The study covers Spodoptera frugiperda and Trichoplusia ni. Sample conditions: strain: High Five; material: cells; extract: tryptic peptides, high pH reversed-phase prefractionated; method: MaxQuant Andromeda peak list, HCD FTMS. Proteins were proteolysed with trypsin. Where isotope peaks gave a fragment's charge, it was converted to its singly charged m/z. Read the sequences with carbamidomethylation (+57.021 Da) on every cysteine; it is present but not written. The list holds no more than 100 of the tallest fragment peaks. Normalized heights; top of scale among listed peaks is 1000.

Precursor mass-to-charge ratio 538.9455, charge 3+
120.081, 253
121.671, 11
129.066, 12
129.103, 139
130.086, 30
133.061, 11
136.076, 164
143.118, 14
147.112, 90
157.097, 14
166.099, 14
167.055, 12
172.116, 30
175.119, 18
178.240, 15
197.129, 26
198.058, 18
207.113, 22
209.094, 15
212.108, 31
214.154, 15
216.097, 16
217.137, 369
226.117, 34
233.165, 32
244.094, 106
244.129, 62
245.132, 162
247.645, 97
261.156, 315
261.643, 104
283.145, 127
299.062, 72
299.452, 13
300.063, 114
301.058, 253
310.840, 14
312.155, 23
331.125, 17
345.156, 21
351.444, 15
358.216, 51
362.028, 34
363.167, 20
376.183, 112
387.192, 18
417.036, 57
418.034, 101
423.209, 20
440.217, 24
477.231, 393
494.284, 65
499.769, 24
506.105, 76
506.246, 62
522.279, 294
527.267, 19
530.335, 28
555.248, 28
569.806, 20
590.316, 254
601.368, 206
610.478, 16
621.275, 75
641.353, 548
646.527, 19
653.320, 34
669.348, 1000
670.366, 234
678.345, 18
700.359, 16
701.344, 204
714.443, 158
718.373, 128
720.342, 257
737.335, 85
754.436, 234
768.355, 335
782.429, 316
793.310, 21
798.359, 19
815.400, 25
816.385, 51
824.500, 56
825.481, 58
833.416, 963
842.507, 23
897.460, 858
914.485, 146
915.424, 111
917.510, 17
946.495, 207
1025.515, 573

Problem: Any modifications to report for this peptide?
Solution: No, there is none to report.

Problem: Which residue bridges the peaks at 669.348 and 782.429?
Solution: The residue mass of leucine or isoleucine (L/I) is 113.084, which matches the gap of 113.081.

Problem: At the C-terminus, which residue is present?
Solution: K, lysine.

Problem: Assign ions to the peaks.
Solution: 120.081 immonium F, 129.103 y1-H2O, 130.086 y1-NH3, 147.112 y1, 212.108 b3^2, 216.097 DQ-CO internal, 244.094 DQ internal, 244.129 y2-NH3, 261.156 y2, 261.643 b4^2, 331.125 TDN internal, 376.183 y3, 423.209 b3, 477.231 y4, 494.284 a4, 522.279 b4, 569.806 b9^2, 590.316 y5, 641.353 a5, 669.348 b5, 700.359 y6-H2O, 701.344 y6-NH3, 718.373 y6, 754.436 a6, 782.429 b6, 815.400 y7-H2O, 897.460 b7, 946.495 y8, 1025.515 b8

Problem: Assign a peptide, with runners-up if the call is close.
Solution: HREVFIDQLTDNK
Confidence: 99%

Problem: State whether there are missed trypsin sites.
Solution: 1 missed, following R2.